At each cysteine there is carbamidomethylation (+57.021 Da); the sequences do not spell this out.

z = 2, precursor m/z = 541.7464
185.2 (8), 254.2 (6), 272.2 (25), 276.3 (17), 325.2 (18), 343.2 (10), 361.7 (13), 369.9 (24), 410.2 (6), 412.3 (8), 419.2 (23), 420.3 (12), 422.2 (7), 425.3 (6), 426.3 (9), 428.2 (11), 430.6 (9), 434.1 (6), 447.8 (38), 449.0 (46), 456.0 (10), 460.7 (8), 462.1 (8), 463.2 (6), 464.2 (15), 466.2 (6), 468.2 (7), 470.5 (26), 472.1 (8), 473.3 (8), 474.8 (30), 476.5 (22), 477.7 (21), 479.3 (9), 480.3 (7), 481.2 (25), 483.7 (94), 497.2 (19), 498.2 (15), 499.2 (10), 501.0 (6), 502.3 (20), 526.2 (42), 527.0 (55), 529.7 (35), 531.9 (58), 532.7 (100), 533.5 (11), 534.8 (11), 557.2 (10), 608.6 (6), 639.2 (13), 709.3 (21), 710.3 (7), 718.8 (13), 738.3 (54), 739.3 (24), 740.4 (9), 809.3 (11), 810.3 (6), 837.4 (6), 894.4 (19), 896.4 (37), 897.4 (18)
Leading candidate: STGPTLSS(+79.97)PR, 0.75; alternatively STGPTLS(+79.97)SPR, 0.25
Same sequence; the site is what is uncertain.
Measured neutral mass: 1081.478 Da
Interpreted peaks, taking the likeliest candidate: {"532.7": "parent-H2O++", "526.2": "y4", "447.8": "y8++", "272.2": "y2", "419.2": "y7++", "894.4": "y8", "325.2": "b4-H2O", "639.2": "y5", "428.2": "y4-H3PO4", "557.2": "b6", "343.2": "b4", "426.3": "b5-H2O", "422.2": "y3-NH3", "837.4": "y7", "254.2": "y2-H2O", "410.2": "y7-H2O++"}

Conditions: Organism: Mus musculus. Reduction/alkylation, Lys-C and trypsin digestion, C18 desalting, TiO2 phosphopeptide enrichment, LC-MS/MS on LTQ Orbitrap Elite. The sample: strain: JAWS II; extract: TiO2 phosphopeptide enrichment. Recorded on LTQ Orbitrap Elite. The fragment scans are low resolution (about ±0.5 m/z).